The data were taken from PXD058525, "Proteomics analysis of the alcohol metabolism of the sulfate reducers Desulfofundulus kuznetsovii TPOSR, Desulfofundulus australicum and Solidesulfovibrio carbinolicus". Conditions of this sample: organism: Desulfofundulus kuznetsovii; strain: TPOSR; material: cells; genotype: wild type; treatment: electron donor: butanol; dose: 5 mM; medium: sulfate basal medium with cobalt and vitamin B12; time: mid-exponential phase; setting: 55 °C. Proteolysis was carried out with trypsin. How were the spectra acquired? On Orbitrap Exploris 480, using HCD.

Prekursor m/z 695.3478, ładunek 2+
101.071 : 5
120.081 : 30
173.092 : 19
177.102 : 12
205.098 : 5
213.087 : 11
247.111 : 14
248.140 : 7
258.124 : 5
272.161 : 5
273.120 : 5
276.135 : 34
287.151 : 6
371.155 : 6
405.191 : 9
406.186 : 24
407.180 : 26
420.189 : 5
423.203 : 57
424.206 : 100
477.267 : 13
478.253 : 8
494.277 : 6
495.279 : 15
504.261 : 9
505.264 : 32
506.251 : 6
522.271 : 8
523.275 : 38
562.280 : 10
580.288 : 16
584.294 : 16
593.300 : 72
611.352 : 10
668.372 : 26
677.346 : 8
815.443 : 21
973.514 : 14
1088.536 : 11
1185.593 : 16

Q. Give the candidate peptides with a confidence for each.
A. GFPDGTFGPERPL
Estimated probability: 99%

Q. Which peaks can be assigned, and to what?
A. 120.081 [imm. F]; 177.102 [a2]; 205.098 [b2]; 371.155 [PDGT internal]; 478.253 [y9-H2O++]; 584.294 [y11-H2O++]; 593.300 [y11++]; 611.352 [y5]; 668.372 [y6]; 815.443 [y7]; 973.514 [y9]; 1088.536 [y10]; 1185.593 [y11]

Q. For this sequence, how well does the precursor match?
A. Theory gives m/z 695.3435; the error is then +6.2 ppm.